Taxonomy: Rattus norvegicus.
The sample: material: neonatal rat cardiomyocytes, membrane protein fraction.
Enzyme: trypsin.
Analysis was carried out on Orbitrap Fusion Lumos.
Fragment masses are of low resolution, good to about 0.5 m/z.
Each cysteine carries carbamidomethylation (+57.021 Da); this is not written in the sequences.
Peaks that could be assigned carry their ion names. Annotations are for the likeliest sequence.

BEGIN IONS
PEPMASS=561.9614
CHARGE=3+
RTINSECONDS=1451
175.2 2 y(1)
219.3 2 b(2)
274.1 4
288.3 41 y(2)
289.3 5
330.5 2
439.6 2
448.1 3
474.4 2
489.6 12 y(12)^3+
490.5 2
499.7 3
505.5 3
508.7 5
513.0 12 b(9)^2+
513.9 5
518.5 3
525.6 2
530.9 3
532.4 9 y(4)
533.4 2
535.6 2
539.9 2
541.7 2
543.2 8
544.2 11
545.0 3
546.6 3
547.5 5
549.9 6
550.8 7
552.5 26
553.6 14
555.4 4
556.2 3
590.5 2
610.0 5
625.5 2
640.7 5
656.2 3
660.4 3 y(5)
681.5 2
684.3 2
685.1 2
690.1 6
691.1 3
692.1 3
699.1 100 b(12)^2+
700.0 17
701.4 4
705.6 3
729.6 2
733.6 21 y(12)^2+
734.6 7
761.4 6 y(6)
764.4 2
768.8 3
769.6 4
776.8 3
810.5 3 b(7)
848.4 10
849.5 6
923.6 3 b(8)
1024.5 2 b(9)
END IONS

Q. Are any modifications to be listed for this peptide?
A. None to report.

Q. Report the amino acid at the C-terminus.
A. That is arginine (R).

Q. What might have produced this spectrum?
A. FAGEKNYLTKEDLR
Certainty: confident

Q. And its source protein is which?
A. Protein S100-A10 (S100a10, P05943), residues 19 to 32.